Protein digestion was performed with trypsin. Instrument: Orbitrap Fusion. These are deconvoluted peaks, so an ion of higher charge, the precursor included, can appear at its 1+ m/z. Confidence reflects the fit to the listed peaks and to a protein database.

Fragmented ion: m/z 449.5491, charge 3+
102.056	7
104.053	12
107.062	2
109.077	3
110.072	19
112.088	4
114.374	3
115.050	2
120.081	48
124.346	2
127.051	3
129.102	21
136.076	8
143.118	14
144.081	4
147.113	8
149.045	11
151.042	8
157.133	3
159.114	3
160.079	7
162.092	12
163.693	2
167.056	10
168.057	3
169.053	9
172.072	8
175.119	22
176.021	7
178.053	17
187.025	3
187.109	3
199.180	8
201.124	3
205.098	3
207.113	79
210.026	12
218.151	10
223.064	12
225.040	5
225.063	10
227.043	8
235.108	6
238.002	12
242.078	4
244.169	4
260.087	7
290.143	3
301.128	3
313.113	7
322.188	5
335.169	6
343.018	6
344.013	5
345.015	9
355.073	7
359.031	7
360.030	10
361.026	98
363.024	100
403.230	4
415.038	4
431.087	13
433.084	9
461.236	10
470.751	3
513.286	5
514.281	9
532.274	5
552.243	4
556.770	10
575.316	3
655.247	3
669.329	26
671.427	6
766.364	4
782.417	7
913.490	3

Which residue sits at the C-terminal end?
Residue: arginine (R).

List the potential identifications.
SFGDSALHELDR (very strong, 99%)

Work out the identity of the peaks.
102.056 [immonium E] | 110.072 [immonium H] | 112.088 [immonium R-17] | 120.081 [immonium F] | 175.119 [y(1)] | 207.113 [a(2)] | 235.108 [b(2)] | 242.078 [GDS-18 internal] | 260.087 [GDS internal] | 290.143 [y(2)] | 322.188 [ALH internal] | 335.169 [y(5)^2] | 403.230 [y(3)] | 470.751 [y(8)^2] | 532.274 [y(4)] | 556.770 [y(10)^2] | 669.329 [y(5)] | 782.417 [y(6)]

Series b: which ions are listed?
b2.

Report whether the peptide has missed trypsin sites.
No.